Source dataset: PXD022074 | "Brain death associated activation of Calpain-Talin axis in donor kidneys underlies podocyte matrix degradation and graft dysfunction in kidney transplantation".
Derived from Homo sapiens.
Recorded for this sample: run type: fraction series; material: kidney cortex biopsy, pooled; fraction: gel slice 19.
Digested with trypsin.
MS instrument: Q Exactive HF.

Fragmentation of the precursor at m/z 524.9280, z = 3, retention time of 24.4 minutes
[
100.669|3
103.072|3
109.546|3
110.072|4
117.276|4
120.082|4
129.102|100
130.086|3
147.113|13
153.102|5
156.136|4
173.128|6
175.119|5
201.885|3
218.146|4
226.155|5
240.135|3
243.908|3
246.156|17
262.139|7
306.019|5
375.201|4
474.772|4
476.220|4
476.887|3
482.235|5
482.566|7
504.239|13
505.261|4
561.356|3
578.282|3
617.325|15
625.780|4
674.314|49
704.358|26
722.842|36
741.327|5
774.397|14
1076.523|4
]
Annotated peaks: none
Candidate peptides: unidentified
Precursor neutral mass: 1571.762 Da